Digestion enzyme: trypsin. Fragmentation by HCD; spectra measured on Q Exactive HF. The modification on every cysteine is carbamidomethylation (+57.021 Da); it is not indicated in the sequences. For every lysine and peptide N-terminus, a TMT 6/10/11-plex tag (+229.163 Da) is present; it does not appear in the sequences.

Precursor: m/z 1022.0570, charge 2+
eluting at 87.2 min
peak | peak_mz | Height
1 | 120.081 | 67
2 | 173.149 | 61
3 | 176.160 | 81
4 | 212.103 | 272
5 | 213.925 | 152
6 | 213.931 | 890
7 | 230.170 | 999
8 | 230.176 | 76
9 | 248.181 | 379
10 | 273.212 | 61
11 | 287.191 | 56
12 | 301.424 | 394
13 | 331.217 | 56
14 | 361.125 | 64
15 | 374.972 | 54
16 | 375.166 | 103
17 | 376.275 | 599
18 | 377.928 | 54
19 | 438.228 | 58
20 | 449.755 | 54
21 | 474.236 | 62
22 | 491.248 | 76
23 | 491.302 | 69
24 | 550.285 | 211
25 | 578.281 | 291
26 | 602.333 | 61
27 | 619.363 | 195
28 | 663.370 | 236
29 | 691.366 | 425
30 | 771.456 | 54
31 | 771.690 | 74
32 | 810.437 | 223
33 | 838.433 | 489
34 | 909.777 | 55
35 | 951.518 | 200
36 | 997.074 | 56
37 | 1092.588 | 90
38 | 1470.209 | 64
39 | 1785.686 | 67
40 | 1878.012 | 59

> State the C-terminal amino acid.
It is lysine (K).

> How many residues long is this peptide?
A total of 13 residues.

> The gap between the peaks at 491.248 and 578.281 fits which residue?
The residue matching the gap of 87.033 is serine (S), residue mass 87.032.

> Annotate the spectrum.
y1 +K 376.28; y2 +D 491.30; y3 +Q 619.36; y7 1092.59; b1 +T 331.22; b2 +C 491.25; b3 +S 578.28; b4 +L 691.37; b5 +F 838.43; b6 +L 951.52; y3-NH3 602.33; a3 550.29; a4 663.37; a5 810.44; internal-PNY 375.17; internal-PNYV 474.24; imm F 120.08; intact tag 230.17

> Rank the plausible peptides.
1. TCSLFLPNYVQDK | secure

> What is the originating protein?
Kinase non-catalytic C-lobe domain-containing protein 1 (Kndc1, Q0KK55), residues 1513 to 1525.

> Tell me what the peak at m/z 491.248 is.
What appears at m/z 491.248 is b2, namely the first 2 residues (TC), charge 1+.

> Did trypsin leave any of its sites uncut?
No site was missed.